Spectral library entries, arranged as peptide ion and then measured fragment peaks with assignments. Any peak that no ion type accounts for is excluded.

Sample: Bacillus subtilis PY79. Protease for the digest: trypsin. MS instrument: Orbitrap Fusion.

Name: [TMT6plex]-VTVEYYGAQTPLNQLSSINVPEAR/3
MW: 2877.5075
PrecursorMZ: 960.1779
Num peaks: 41
101.071 8 immonium Q
136.076 43 immonium Y
175.119 16 y1
183.150 15 internal PL-CO
199.108 5 internal TP
211.145 9 internal PL
227.103 7 internal PE
230.171 51 whole tag
243.110 8 internal NQ
246.157 27 y2
298.141 6 internal PEA
301.245 8 a1
315.167 9 internal SIN
325.188 12 internal PLN
329.240 18 b1
430.288 20 b2
453.247 12 internal PLNQ
455.227 18 y4-NH3
472.253 66 y4
501.361 7 a3
529.357 20 b3
571.322 10 y5
630.404 8 a4
658.399 89 b4
685.365 19 y6
793.468 13 a5
798.449 7 y7
821.463 100 b5
885.481 19 y8
956.531 9 a6
972.513 52 y9
984.526 38 b6
1041.548 60 b7
1085.597 33 y10
1112.585 34 b8
1196.632 7 y11-NH3
1213.655 12 y11
1240.643 21 b9
1327.701 10 y12
1341.692 17 b10
1537.837 19 y14
Match probability: 99%

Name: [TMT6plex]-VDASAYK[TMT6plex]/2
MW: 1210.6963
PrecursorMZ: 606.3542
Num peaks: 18
230.171 100 whole tag
301.244 14 a1
329.239 12 b1
376.277 28 y1
444.267 40 b2
515.304 14 b3
539.341 14 y2
574.341 3 a4
602.336 18 b4
610.378 9 y3
645.379 7 a5
655.362 4 b5-H2O
673.374 20 b5
697.411 11 y4
768.448 25 y5
808.446 4 a6
836.439 9 b6
883.475 21 y6
Match probability: 99%

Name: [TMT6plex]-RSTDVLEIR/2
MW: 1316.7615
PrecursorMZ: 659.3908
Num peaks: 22
158.093 6 y1-NH3
175.119 30 y1
230.171 72 whole tag
271.177 7 y2-NH3
288.204 49 y2
345.194 19 b4²⁺
451.270 7 b6²⁺
629.400 24 y5
650.386 4 prec-H2O²⁺
650.878 53 prec-NH3²⁺
672.353 21 b4-NH3
689.381 32 b4
771.424 12 b5-NH3
788.451 8 b5
873.538 5 a6
884.507 9 b6-NH3
901.529 7 b6
932.507 13 y8
1002.581 27 a7
1013.550 13 b7-NH3
1030.575 52 b7
1317.768 100 prec
Match probability: 99%

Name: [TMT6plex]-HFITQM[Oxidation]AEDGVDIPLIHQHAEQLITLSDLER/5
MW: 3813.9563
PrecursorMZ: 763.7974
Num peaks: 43
101.071 12 immonium Q
110.071 28 immonium H
120.081 33 immonium F
175.119 31 y1
183.149 15 internal IP-CO
187.144 19 internal IT-CO
197.129 9 internal IT-H2O
201.124 12 internal LS
211.144 16 internal IP
215.139 13 internal IT
230.171 56 whole tag
266.125 13 internal HQ
272.125 14 internal DGV
339.235 11 a1
367.230 62 b1
387.152 14 internal DGVD
417.247 48 y3
486.304 13 a2
514.299 92 b2
532.274 13 y4
589.347 14 internal PLIHQ
599.388 35 a3
619.306 56 y5
627.384 84 b3
710.421 53 b4-H2O
726.408 12 internal PLIHQH
728.431 35 b4
732.392 39 y6
833.439 100 y7
838.479 40 b5-H2O
856.491 70 b5
939.526 21 b6-CH4SO
946.523 44 y8
1003.524 61 b6
1059.605 15 y9
1074.564 19 b7
1254.638 11 b9-CH4SO
1316.707 12 y11
1375.658 12 b10
1387.743 17 y12
1524.800 15 y13
1525.756 12 b12-CH4SO
1589.751 11 b12
Match probability: 99%

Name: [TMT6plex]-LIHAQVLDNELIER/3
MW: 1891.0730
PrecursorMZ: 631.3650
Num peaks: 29
101.071 10 immonium Q
110.072 49 immonium H
175.120 26 y1
200.104 6 internal AQ
230.171 39 whole tag
244.094 5 internal NE
315.261 7 a1
343.256 26 b1
359.121 5 internal DNE
417.248 4 y3
428.345 7 a2
456.341 66 b2
472.206 7 internal LDNE
530.331 12 y4
560.339 4 b8²⁺
565.405 18 a3
593.400 100 b3
659.375 6 y5
664.437 52 b4
764.501 19 a5
773.419 31 y6
792.496 59 b5
888.445 34 y7
891.566 9 b6
1001.529 44 y8
1100.598 22 y9
1211.632 7 y10-NH3
1228.658 6 y10
1299.693 5 y11
Match probability: 99%